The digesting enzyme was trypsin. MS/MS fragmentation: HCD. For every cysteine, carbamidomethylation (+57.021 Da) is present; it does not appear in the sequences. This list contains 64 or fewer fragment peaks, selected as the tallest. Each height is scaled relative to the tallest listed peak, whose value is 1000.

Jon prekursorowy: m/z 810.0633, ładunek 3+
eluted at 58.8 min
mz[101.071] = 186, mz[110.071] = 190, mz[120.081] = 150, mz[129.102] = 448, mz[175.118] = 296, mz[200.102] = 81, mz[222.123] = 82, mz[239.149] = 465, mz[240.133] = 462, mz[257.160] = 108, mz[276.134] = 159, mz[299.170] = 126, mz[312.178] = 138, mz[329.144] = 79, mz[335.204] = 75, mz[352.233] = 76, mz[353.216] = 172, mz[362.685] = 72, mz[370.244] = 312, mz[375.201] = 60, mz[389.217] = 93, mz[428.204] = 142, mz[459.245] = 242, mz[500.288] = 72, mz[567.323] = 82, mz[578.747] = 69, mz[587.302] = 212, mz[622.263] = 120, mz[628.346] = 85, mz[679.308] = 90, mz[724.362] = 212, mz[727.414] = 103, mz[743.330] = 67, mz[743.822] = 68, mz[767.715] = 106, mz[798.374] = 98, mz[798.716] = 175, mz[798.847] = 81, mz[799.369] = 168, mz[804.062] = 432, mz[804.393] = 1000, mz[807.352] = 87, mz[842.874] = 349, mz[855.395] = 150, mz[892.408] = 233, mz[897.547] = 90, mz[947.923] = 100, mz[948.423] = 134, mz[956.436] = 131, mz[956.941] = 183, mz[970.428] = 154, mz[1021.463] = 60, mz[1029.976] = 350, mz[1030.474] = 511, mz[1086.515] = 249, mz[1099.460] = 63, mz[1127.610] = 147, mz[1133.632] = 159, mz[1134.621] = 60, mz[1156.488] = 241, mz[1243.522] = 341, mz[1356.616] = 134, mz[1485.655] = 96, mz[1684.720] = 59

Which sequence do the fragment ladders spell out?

From precursor m/z 810.0633 and charge 3+, the neutral mass comes to 2427.168 Da.

From a start of water plus a proton (19.018), the y ions read from the C-terminal end:
y1 175.118: +156.100 = R
y2 312.178: +137.060 = H
y3 459.245: +147.067 = F
y4 587.302: +128.057 = Q
y5 724.362: +137.060 = H
y6 855.395: +131.033 = M
y7 970.428: +115.033 = D
y8 1099.460: +129.032 = E
y9 1156.488: +57.028 = G
y10 1243.522: +87.034 = S
y11 1356.616: +113.094 = L/I
y12 1485.655: +129.039 = E
Interval from the last y ion to the full peptide (MH+): 942.52 = an open gap

b ladder (N-terminus first), start = proton (1.007):
b2 257.160: +256.153 = possibly K + Q (order not shown)
b3 370.244: +113.084 = L/I

Given the precursor mass, the b ion at 370.244 and the y ion at 1485.655 break bonds that are 573.28 apart: an open gap

Result: <256.153>L<573.28>ELSGEDMHQFHR, incomplete where a mass is shown. Leu and Ile weigh the same, so both are written L.

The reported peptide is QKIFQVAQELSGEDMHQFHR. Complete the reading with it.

256.153: QK, 256.154 by calculation
573.28: FQVAQ, 573.291 by calculation
Its calculated mass is 2427.175 Da, and the precursor gives 2427.168.

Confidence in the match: 99%
Peaks accounted for: 101.071 a1; 110.071 immonium H; 120.081 b2-H2O++; 175.118 y1; 200.102 int(AQ); 239.149 b2-H2O; 240.133 b2-NH3; 257.160 b2; 276.134 int(FQ); 299.170 int(QVA); 312.178 y2; 329.144 int(AQE); 352.233 b3-H2O; 353.216 b3-NH3; 362.685 y5++; 370.244 b3; 375.201 int(FQV); 389.217 int(IFQ); 428.204 y6++; 459.245 y3; 500.288 b4-NH3; 578.747 y9++; 587.302 y4; 622.263 y10++; 628.346 b5-NH3; 724.362 y5; 727.414 b6-NH3; 743.330 y12++; 798.847 y13-NH3++; 804.062 prec-H2O+++; 804.393 prec-NH3+++; 807.352 y13++; 842.874 y14++; 855.395 y6; 892.408 y15++; 947.923 y16-NH3++; 948.423 y16-NH3++ isotope; 956.436 y16++; 956.941 y16++ isotope; 970.428 y7; 1021.463 y17-NH3++; 1029.976 y17++; 1030.474 y17++ isotope; 1086.515 y18++; 1099.460 y8; 1156.488 y9; 1243.522 y10; 1356.616 y11; 1485.655 y12; 1684.720 y14